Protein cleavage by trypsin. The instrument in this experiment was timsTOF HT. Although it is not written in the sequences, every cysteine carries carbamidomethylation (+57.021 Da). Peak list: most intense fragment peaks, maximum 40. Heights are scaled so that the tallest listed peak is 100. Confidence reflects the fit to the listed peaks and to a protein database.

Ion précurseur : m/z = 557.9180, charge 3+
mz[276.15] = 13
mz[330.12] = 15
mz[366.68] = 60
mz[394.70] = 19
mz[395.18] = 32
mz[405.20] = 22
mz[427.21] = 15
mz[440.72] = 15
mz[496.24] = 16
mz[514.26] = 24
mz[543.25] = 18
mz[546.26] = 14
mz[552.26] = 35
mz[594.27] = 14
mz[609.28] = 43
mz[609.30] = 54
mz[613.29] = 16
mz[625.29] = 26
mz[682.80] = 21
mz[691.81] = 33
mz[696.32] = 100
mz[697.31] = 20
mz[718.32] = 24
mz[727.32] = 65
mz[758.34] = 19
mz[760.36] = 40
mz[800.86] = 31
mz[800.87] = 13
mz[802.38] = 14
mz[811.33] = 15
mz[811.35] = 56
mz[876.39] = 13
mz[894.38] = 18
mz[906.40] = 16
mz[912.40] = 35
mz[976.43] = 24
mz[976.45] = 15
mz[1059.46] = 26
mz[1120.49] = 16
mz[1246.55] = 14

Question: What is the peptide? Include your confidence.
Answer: AFAHWFTDSGFEEK
Confidence in the match: firm
Other contenders: none close

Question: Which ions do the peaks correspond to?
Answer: 276.15 is y2+, 405.20 is y3+, 427.21 is b4+, 552.26 is y4+, 609.30 is y5+, 613.29 is b5+, 625.29 is b11-H2O++, 682.80 is y11-H2O++, 691.81 is y11++, 696.32 is y6+, 718.32 is y12-H2O++, 727.32 is y12++, 760.36 is b6+, 800.86 is y13++, 811.35 is y7+, 894.38 is y8-H2O+, 912.40 is y8+, 976.43 is b8+, 1059.46 is y9+, 1120.49 is b10+

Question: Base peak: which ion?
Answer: The signal at m/z 696.32 corresponds to y6+, namely the last 6 residues (SGFEEK), charge 1+.

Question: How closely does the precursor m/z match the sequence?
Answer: The theoretical m/z is 557.9195, which gives an error of -2.6 ppm.